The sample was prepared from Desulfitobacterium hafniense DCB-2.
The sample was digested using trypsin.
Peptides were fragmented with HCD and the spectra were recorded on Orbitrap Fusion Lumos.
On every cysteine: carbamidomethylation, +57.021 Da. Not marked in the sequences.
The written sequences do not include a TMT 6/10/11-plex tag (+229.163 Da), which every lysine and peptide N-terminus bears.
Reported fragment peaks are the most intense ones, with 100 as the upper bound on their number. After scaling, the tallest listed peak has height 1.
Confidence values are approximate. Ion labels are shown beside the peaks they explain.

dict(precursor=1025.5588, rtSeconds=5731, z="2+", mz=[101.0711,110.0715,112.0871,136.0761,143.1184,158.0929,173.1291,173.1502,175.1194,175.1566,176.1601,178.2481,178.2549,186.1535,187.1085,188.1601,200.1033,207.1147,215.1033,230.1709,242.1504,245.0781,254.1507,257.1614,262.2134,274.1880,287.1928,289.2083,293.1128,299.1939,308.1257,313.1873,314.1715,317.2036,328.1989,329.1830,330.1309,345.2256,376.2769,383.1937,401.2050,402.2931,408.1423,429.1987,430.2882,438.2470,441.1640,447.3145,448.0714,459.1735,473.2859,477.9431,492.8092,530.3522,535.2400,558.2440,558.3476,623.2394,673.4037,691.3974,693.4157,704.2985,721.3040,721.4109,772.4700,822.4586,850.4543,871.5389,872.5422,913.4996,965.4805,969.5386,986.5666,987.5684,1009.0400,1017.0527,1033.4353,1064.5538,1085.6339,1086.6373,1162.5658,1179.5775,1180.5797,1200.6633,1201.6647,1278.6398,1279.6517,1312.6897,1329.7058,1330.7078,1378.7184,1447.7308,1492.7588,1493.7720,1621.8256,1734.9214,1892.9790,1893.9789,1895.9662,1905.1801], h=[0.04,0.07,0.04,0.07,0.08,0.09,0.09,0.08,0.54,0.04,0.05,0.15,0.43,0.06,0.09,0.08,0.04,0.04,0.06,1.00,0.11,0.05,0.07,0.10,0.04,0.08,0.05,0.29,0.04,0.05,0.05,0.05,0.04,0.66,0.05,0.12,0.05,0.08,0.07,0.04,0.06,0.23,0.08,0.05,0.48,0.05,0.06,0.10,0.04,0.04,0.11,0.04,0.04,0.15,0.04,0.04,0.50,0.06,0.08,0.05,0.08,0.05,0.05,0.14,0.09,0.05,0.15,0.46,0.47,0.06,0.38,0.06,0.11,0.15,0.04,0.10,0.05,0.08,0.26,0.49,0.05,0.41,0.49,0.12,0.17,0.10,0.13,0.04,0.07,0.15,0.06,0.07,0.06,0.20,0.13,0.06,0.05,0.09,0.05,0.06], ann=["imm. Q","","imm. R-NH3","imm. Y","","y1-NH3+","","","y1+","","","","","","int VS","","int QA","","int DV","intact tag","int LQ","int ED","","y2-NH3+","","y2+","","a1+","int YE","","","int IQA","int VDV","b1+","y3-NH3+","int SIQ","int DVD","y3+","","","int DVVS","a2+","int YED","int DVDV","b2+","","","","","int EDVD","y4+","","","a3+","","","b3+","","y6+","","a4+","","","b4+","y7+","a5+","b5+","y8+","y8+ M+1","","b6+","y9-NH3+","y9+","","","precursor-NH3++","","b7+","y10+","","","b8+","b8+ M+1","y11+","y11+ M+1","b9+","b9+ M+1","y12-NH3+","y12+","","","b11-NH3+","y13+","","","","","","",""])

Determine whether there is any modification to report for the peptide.
No, none.

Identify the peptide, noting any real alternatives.
SLQYEDVDVVSIQAVR [confident]

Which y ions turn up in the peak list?
y1, y2, y3, y4, y6, y7, y8, y9, y10, y11, y12 and y13.